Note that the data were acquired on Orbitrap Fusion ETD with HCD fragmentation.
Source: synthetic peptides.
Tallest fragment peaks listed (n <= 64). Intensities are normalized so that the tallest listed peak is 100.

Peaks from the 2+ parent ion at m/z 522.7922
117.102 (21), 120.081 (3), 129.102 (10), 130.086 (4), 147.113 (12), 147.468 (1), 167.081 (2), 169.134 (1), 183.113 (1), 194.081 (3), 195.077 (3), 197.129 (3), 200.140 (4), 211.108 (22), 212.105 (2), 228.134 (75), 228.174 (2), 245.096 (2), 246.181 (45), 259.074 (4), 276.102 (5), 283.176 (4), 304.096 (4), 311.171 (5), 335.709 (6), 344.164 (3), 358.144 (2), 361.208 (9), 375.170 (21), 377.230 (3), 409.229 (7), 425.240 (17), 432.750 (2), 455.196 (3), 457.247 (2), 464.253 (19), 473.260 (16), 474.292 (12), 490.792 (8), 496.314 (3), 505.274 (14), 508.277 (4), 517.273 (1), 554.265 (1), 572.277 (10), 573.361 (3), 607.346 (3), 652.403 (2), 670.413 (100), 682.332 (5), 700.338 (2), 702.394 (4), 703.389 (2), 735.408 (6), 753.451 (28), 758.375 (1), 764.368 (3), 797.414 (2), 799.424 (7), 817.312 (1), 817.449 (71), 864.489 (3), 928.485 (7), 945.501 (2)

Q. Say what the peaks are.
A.
ion	m/z
y1-18	129.102
y1-17	130.086
y1	147.113
int. PV-28	169.134
int. PV	197.129
a2	200.140
b2-17	211.108
b2	228.134
y2-18	228.174
int. M[Oxidation]P	245.096
y2	246.181
int. QM[Oxidation]	276.102
b3-64	311.171
y6^2	335.709
int. M[Oxidation]PV	344.164
b3-17	358.144
y3	361.208
b3	375.170
y7-64^2	377.230
y7^2	409.229
int. PVLD	425.240
b4-17	455.196
int. M[Oxidation]PVL	457.247
y8-18^2	464.253
y8^2	473.260
y4	474.292
precursor-64^2	490.792
b5-17	554.265
y5	573.361
y6-18	652.403
y6	670.413
b7-64	735.408
y7-64	753.451
y7	817.449
y8-17	928.485
y8	945.501

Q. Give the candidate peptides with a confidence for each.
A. VQM[Oxidation]PVLDVK - secure

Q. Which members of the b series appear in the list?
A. b2 and b3.

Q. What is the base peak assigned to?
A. Ion: y6. m/z: 670.413. Corresponds to the last 6 residues (PVLDVK), charge 1+.

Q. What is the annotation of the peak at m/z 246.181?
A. m/z 246.181 represents y2, namely the last 2 residues (VK), charge 1+.

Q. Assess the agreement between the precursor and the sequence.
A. Taking 522.7915 as the calculated m/z, the error equals +1.3 ppm.